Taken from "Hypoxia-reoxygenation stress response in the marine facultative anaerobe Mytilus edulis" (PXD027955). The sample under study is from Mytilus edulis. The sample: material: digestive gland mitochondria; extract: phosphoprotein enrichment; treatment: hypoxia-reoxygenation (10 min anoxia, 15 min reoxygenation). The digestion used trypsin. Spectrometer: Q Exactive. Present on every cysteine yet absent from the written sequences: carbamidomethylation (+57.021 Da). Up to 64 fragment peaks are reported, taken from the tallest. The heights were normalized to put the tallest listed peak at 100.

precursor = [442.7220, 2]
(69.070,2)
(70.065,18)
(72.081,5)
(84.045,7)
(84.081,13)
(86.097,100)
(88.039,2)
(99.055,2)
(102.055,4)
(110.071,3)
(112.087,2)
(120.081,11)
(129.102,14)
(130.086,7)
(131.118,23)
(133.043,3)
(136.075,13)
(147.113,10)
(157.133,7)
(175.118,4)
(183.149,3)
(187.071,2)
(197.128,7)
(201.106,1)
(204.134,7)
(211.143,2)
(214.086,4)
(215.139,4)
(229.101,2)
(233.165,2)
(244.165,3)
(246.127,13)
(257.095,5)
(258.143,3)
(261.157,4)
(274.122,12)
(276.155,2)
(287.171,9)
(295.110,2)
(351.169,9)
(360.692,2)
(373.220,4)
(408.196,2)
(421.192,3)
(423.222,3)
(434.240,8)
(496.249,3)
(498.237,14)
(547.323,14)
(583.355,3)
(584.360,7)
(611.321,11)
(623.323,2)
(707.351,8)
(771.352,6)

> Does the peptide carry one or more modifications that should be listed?
Yes - oxidation on M5.

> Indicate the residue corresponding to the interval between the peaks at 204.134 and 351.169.
That is a gap of 147.035, so it matches methionine (M) with oxidation (residue mass 147.035).

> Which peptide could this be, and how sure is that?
{"LCIFM(ox)GK": "firm"}

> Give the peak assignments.
147.113 = y1 | 204.134 = y2 | 351.169 = y3 | 498.237 = y4 | 611.321 = y5 | 771.352 = y6 | 274.122 = b2 | 129.102 = y1-H2O | 130.086 = y1-NH3 | 287.171 = y3-CH4SO | 434.240 = y4-CH4SO | 547.323 = y5-CH4SO | 707.351 = y6-CH4SO | 246.127 = a2 | 233.165 = int(IF-CO) | 261.157 = int(IF) | 295.110 = int(FM(ox)) | 408.196 = int(IFM(ox)) | 421.192 = int(CIF) | 84.081 = Imm-K-NH3 | 86.097 = Imm-L/I | 120.081 = Imm-F | 133.043 = Imm-C(cam)